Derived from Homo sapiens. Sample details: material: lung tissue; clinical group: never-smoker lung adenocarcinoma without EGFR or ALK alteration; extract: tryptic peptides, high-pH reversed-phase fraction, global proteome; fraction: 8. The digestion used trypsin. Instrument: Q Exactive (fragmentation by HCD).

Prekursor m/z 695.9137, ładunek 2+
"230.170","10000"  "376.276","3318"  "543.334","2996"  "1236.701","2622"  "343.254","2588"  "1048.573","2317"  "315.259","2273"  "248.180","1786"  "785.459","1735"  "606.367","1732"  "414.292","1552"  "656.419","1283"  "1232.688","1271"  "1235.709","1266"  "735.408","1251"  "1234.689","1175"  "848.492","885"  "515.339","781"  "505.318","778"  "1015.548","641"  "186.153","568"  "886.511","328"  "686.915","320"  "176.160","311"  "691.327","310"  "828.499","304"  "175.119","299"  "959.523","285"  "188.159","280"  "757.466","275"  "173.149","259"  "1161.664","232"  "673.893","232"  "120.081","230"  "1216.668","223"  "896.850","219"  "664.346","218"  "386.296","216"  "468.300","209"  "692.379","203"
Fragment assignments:
y1 +K[TMT6plex] 376.276
y2 +E 505.318
y3 +T 606.367
y4 +E 735.408
y5 +L 848.492
y7 +AE 1048.573
b1 +[TMT6plex]-I 343.254
b2 +A 414.292
b3 +E 543.334
b4 +L 656.419
b5 +E 785.459
b6 +T 886.511
b7 +E 1015.548
y6-H2O 959.523
a1 315.259
a2 386.296
a3 515.339
a5 757.466
p-H2O++ 686.915
cleaved tag 230.170
First choice: [TMT6plex]-IAELETEK[TMT6plex] [very strong, 99%]
PTMs: a TMT 6/10/11-plex tag on the N-terminus and a TMT 6/10/11-plex tag on K8 | Molecular formula: C56[13C]8H109N11[15N]2O20 | Precursor mass error: +0.5 ppm | Protein's organism: Homo sapiens | Observed mass: 1389.813 Da | Order taken from the database: none